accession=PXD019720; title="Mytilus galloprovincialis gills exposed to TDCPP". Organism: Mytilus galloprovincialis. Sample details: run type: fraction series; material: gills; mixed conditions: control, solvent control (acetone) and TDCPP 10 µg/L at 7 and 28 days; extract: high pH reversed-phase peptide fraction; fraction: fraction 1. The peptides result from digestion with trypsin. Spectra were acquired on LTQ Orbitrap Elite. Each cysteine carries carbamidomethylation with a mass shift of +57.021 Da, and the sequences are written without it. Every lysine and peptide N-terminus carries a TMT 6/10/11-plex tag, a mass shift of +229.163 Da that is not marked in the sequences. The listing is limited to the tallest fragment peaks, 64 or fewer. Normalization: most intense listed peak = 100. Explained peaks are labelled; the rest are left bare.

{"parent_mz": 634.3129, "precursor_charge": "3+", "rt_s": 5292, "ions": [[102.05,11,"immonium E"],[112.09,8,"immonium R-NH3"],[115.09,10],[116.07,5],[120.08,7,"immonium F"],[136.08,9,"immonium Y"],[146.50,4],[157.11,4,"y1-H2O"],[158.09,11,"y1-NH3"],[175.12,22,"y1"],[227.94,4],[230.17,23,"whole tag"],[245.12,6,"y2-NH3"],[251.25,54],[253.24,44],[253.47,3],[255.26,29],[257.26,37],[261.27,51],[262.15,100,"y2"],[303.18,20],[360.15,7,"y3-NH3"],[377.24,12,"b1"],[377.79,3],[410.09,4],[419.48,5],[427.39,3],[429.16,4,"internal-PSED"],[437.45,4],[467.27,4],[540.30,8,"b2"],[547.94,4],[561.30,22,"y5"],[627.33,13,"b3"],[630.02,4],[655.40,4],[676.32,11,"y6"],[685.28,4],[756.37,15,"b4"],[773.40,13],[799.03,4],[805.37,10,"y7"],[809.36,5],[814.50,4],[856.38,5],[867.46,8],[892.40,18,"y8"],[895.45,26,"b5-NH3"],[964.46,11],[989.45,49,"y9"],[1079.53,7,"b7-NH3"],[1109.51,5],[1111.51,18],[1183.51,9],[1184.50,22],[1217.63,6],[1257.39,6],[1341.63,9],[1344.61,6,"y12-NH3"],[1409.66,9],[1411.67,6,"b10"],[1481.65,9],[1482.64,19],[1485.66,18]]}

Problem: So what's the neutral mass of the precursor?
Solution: Applying (m/z − 1.00728) × 3 yields 1899.917 Da.

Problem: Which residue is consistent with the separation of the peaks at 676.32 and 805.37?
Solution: The spacing comes out at 129.05. That corresponds to glutamate (E), residue mass 129.04.

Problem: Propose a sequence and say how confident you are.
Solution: {"FYSERPSEDAIDSR": "firm, 99%"}

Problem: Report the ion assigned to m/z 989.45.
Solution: The ion observed at m/z 989.45 is y9. It represents the last 9 residues (PSEDAIDSR), charge 1+.

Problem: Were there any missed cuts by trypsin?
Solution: Count: 0.

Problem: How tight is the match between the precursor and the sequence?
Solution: We calculate m/z 634.3128, so the error is +0.2 ppm.